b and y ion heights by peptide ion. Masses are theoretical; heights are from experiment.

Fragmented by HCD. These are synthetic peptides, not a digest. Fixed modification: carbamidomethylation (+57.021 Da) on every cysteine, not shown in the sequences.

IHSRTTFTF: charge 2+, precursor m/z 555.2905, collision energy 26
166.086 22 y1
251.150 48 b2
267.134 30 y2
338.182 2 b3
348.693 4 b6^2+
414.202 3 y3
422.227 21 b7^2+
472.751 75 b8^2+
494.283 2 b4
498.749 100 y8^2+
595.331 2 b5
696.379 8 b6
772.399 4 y6
843.447 33 b7
859.431 86 y7
944.495 16 b8
996.490 7 y8

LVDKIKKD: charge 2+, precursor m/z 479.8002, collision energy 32
134.045 14 y1
213.160 25 b2
262.140 20 y2
373.724 25 y6^2+
390.235 26 y3
413.281 22 b7^2+
423.258 30 y7^2+
456.282 13 b4
503.319 16 y4
631.414 18 y5
746.441 100 y6
845.509 22 y7

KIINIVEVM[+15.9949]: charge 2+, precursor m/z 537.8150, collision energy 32
166.053 100 y1
242.186 2 b2
265.122 36 y2
355.270 6 b3
394.164 3 y3
469.313 4 b4
493.233 4 y4
582.397 19 b5
681.466 11 b6
810.508 21 b7
909.577 9 b8

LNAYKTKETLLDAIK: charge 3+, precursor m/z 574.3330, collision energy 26
147.113 17 y1
228.134 50 b2
260.197 4 y2
299.171 15 b3
331.234 14 y3
336.718 2 y6^2+
387.242 2 y7^2+
410.240 2 b7^2+
446.261 9 y4
451.763 1 y8^2+
462.235 2 b4
474.761 10 b8^2+
515.811 3 y9^2+
525.285 6 b9^2+
559.345 22 y5
566.335 8 y10^2+
581.827 4 b10^2+
630.382 15 y11^2+
638.369 2 b11^2+
672.429 10 y6
691.377 2 b6
695.882 10 b12^2+
711.914 30 y12^2+
731.401 9 b13^2+
747.432 100 y13^2+
773.477 13 y7
787.943 7 b14^2+
804.454 64 y14^2+
819.472 4 b7
902.519 7 y8
1030.614 2 y9
1131.662 3 y10

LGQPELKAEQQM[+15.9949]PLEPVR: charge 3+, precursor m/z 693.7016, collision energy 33
171.113 16 b2
175.119 12 y1
299.171 21 b3
355.713 10 y6^2+
371.240 39 y3
429.231 2 y7^2+
500.283 13 y4
525.267 3 b5
613.367 8 y5
638.351 3 b6
710.420 100 y6
721.377 8 y12^2+
766.446 1 b7
777.919 9 y13^2+
790.411 2 b14^2+
837.483 1 b8
842.440 3 y14^2+
857.455 11 y7
890.967 30 y15^2+
966.525 2 b9
983.507 2 y17^2+
985.514 5 y8
1094.584 2 b10
1113.572 5 y9
1242.615 6 y10
1313.652 9 y11
1441.747 2 y12

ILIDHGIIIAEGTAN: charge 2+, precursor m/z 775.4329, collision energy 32
133.061 56 y1
204.098 62 y2
227.175 20 b2
305.146 9 y3
340.259 2 b3
362.167 14 y4
381.729 3 b7^2+
438.271 10 b8^2+
455.286 3 b4
491.210 12 y5
494.813 13 b9^2+
530.332 12 b10^2+
562.247 12 y6
592.345 16 b5
594.853 6 b11^2+
623.364 2 b12^2+
649.367 52 b6
673.888 3 b13^2+
675.331 3 y7
762.451 88 b7
875.535 100 b8
988.619 67 b9
1059.656 46 b10
1188.699 21 b11
1245.720 13 b12
1346.768 5 b13
1417.805 1 b14

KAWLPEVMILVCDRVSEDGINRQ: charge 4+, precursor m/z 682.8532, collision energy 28
147.076 7 y1
303.178 1 y2
363.203 3 b6^2+
412.737 4 b7^2+
417.220 8 y3
478.257 6 b8^2+
499.303 15 b4
516.579 4 y13^3+
530.305 2 y4
534.799 7 b9^2+
554.274 3 y14^3+
571.306 1 b14^3+
587.326 16 y5
591.341 3 b10^2+
591.969 2 y15^3+
644.816 9 y11^2+
702.353 5 y6
724.831 61 y12^2+
774.365 100 y13^2+
824.466 35 b7
830.907 87 y14^2+
831.396 69 y7
856.455 2 b14^2+
887.449 42 y15^2+
905.989 2 b15^2+
918.428 2 y8
952.969 15 y16^2+
955.507 32 b8
1002.504 3 y17^2+
1068.591 15 b9
1100.050 1 b19^2+
1181.675 4 b10

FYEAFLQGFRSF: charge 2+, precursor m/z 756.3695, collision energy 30
166.086 4 y1
253.118 7 y2
311.139 100 b2
371.188 1 y6^2+
409.219 26 y3
440.182 56 b3
501.264 2 y8^2+
511.219 36 b4
556.288 16 y4
613.309 98 y5
658.287 9 b5
741.368 99 y6
771.371 3 b6
854.452 99 y7
1001.520 87 y8
1072.557 73 y9
1201.600 84 y10
1259.621 4 b10
1364.663 8 y11

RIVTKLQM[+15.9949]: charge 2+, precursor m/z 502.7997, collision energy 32
166.053 77 y1
270.192 7 b2
294.112 29 y2
299.705 3 b5^2+
356.247 21 b6^2+
368.207 2 y6^2+
369.261 24 b3
407.196 10 y3
420.277 32 b7^2+
470.309 47 b4
535.291 6 y4
598.404 100 b5
636.339 8 y5
711.488 76 b6
735.407 6 y6
839.546 32 b7
848.491 3 y7

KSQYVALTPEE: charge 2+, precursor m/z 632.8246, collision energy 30
148.060 8 y1
277.103 6 y2
344.193 1 b3
374.156 100 y3
446.250 2 b8^2+
475.203 14 y4
507.256 2 b4
606.325 9 b5
677.362 8 b6
790.446 13 b7
891.493 34 b8
1117.589 3 b10

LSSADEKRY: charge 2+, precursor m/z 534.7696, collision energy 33
182.081 6 y1
201.123 25 b2
288.155 2 b3
298.164 3 y4^2+
338.182 11 y2
355.677 7 y5^2+
391.196 13 y6^2+
434.712 56 y7^2+
444.233 6 b8^2+
466.277 22 y3
474.219 4 b5
478.228 92 y8^2+
595.320 30 y4
710.347 49 y5
781.384 38 y6
868.416 100 y7
887.458 2 b8
955.448 75 y8